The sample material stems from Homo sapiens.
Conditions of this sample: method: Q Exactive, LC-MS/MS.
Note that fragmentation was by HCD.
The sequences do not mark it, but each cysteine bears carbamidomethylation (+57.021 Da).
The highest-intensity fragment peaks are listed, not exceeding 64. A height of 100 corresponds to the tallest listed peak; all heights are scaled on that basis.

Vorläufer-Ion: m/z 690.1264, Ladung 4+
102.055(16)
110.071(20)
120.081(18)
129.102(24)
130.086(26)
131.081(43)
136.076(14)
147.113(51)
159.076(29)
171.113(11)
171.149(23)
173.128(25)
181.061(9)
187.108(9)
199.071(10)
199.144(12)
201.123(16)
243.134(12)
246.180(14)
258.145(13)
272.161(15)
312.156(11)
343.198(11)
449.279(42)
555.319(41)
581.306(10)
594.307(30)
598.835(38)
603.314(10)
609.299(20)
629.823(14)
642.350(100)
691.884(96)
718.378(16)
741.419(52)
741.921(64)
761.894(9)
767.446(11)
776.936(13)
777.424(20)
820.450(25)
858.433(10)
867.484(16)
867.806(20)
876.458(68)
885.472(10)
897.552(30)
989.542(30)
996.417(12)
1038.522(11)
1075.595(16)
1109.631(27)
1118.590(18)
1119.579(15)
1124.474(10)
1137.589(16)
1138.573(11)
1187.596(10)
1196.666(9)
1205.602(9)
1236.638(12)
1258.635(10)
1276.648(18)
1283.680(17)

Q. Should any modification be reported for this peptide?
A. No, there is none to report.

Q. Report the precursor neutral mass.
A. 2756.476 Da, i.e. (m/z − 1.00728) × 4.

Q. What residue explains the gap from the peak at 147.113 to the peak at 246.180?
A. The two peaks differ by 99.067; this matches valine (V), residue mass 99.068.

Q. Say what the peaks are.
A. 147.113 -> y1, 246.180 -> y2, 173.128 -> y3 2+, 897.552 -> y8, 449.279 -> y8 2+, 1109.631 -> y10, 555.319 -> y10 2+, 1196.666 -> y11, 598.835 -> y11 2+, 642.350 -> y12 2+, 691.884 -> y13 2+, 741.419 -> y14 2+, 776.936 -> y15 2+, 820.450 -> y16 2+, 159.076 -> b2, 272.161 -> b3, 343.198 -> b4, 609.299 -> b6, 876.458 -> b9, 989.542 -> b10, 1118.590 -> b11, 1205.602 -> b12, 603.314 -> b12 2+, 1276.648 -> b13, 129.102 -> y1-H2O, 130.086 -> y1-NH3, 1187.596 -> b12-H2O, 594.307 -> b12-H2O 2+, 1258.635 -> b13-H2O, 629.823 -> b13-H2O 2+, 131.081 -> a2, 581.306 -> a6, 171.113 -> int AV, 171.149 -> int VV-CO, 187.108 -> int VS, 199.144 -> int VV, 243.134 -> int LE, 258.145 -> int SAV, 102.055 -> immonium E, 110.071 -> immonium H, 741.921 -> y14 2+ isotope

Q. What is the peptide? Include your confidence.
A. SALAEHPAVLESAVVSSPDPIRGEVVK - very high